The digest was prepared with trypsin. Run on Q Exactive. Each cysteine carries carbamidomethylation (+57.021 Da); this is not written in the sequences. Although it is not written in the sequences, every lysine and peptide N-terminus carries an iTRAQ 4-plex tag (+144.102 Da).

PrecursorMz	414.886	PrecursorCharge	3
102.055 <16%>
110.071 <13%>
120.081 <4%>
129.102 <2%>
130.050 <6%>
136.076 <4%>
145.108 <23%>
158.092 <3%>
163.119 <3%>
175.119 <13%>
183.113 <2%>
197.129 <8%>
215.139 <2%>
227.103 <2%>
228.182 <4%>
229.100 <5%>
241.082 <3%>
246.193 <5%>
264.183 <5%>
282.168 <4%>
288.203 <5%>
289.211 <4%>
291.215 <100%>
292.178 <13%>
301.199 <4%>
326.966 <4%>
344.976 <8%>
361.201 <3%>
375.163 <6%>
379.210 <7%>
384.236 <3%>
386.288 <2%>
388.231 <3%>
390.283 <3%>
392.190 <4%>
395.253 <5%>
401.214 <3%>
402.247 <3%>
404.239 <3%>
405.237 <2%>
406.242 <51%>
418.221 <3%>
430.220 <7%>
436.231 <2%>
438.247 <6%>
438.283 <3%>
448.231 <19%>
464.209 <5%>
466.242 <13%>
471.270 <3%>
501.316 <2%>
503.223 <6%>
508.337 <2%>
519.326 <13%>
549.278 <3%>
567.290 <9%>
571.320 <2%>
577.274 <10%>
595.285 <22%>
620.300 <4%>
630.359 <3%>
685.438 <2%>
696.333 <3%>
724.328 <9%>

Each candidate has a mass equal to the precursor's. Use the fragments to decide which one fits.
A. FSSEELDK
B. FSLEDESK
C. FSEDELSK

The peptide is FSSEELDK (A). Series b and y, matched ions: 8 for A, 3 for B and 3 for C.

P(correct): 0.99
Matched peaks: imm E 102.055; imm F 120.081; cleaved tag 145.108; a1 264.183; y1 291.215; b1 292.178; b2-H2O 361.201; b2 379.210; y2-H2O 388.231; y2 406.242; a3 438.247; b3-H2O 448.231; b3 466.242; y3-H2O 501.316; y3 519.326; a4 567.290; b4-H2O 577.274; b4 595.285; y4-H2O 630.359; a5 696.333; b5 724.328